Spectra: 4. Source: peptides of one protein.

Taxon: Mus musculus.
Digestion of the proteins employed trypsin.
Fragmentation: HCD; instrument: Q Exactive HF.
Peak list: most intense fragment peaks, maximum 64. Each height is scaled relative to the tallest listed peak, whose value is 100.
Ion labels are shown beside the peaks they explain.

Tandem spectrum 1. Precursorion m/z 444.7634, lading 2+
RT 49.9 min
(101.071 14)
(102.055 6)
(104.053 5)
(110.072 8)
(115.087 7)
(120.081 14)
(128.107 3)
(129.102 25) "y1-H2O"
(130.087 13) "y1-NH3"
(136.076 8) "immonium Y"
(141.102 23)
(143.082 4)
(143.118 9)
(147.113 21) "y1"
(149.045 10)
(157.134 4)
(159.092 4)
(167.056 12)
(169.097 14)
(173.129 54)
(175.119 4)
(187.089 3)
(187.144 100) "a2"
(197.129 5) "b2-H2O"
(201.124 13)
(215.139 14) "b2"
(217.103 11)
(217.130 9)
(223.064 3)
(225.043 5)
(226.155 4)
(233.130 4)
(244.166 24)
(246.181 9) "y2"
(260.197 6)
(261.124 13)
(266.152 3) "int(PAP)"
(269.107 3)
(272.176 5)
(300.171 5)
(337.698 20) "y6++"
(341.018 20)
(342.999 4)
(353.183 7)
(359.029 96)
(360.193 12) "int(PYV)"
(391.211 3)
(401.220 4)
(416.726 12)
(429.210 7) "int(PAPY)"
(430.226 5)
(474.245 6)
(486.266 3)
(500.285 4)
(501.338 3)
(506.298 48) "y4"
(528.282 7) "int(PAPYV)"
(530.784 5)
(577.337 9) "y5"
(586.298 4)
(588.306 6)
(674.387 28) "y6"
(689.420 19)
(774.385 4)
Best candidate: TLPAPYVK
Reliability: confident, 99%

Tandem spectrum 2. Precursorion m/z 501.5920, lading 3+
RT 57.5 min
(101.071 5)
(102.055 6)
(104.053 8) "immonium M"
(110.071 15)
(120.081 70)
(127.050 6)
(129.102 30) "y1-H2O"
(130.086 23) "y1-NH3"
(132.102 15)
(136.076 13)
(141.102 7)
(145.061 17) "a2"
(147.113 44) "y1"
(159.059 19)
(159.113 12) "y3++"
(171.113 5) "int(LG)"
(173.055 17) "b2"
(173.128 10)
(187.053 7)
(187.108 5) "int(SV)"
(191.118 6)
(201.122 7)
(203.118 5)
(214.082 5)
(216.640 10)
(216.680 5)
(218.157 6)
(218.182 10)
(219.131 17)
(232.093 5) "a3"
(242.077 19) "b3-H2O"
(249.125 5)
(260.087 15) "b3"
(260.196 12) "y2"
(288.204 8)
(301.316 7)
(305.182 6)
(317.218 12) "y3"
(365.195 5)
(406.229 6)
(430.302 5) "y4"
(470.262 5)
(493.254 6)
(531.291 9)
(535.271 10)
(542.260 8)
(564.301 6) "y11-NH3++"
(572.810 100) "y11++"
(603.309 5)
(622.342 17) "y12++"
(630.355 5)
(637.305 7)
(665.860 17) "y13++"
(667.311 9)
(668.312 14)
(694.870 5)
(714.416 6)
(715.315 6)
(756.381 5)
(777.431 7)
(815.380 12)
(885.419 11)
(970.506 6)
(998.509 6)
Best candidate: DGSVPRDSGAMLGLK
Reliability: confident, 99%

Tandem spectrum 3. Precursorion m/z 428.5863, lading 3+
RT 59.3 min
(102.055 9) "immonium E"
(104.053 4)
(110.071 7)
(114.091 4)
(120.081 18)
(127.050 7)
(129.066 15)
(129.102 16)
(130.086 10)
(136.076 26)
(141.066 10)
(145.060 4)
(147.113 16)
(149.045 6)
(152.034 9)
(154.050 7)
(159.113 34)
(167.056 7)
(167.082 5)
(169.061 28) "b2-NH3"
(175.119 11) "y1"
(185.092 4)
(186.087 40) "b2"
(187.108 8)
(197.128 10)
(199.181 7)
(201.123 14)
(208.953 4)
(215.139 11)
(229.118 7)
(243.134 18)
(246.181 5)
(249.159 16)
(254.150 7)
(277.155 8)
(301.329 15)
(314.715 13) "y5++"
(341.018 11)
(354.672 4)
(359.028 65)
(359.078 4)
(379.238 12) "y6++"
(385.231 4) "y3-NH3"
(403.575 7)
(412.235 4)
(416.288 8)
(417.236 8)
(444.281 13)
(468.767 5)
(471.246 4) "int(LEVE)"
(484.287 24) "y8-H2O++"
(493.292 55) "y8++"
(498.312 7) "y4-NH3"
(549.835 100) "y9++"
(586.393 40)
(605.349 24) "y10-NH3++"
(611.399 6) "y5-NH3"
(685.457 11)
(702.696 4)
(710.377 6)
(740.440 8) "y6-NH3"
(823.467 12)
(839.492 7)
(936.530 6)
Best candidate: GQLEVEIIRAR
Reliability: confident, 99%

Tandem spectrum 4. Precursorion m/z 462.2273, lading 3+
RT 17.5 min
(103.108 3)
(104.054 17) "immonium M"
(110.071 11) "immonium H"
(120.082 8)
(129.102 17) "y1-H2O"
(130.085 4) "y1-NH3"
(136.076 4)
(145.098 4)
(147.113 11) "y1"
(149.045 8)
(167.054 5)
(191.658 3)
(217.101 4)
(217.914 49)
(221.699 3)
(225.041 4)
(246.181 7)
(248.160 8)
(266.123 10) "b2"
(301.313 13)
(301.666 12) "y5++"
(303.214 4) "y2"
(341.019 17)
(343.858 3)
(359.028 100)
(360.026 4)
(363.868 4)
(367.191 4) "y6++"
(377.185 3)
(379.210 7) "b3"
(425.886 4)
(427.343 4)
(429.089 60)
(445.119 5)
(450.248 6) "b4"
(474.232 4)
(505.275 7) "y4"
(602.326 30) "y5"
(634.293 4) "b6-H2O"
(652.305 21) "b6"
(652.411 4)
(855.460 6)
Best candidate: HQIASDMPSDRK
Reliability: confident, 99%

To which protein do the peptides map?
Regulating synaptic membrane exocytosis protein 2 (Rims2, Q9EQZ7).